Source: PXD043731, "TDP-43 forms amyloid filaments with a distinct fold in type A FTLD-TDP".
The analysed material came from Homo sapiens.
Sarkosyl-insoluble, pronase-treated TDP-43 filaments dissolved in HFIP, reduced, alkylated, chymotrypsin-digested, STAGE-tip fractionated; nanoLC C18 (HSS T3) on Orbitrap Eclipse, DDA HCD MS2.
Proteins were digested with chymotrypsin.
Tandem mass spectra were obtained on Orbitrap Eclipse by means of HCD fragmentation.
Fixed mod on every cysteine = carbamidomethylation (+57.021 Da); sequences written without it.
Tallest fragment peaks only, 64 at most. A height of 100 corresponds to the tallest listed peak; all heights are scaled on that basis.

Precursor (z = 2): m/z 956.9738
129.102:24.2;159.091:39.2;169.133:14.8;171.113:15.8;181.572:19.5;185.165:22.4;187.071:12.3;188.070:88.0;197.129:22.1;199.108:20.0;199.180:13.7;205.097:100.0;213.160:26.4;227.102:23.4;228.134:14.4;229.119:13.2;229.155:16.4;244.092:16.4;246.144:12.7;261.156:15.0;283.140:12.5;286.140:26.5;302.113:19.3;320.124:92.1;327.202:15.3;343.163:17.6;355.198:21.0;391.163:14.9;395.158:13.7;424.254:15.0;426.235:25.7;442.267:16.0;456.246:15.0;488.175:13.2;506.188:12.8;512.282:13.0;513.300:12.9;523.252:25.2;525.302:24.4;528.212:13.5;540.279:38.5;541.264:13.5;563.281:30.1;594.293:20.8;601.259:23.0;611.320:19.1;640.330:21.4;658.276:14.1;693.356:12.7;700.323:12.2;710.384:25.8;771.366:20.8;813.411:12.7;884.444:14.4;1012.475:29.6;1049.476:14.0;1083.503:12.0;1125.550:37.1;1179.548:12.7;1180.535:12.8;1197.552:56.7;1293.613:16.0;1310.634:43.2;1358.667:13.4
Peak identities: y1 = 205.097 | y2 = 320.124 | y3 = 391.163 | b3 = 283.140 | b6 = 540.279 | b7 = 611.320 | b8 = 710.384 | b12 = 1083.503 | b13 = 1197.552 | b14 = 1310.634 | y2-H2O = 302.113 | y7-NH3 = 813.411 | b6-NH3 = 523.252 | b7-NH3 = 594.293 | b8-NH3 = 693.356 | b13-H2O = 1179.548 | b13-NH3 = 1180.535 | b14-NH3 = 1293.613 | a6 = 512.282 | int(GVA) = 228.134 | int(AVD) = 286.140 | int(GVAV) = 327.202 | int(PTGV) = 355.198 | int(PTGVA) = 426.235 | int(PTGVAV) = 525.302 | immonium W = 159.091
Putative peptide: NAPTGVAVDSNGNIIVADW, probability 0.99
Modifications: none
Calculated monoisotopic mass: 1911.9327 Da
Precursor error: +0.2 ppm
Bonds covered: 10 of 18
Precursor neutral mass: 1911.933 Da
Order taken from the database: N1-P3, T4-V6, D9-G12, I15-V16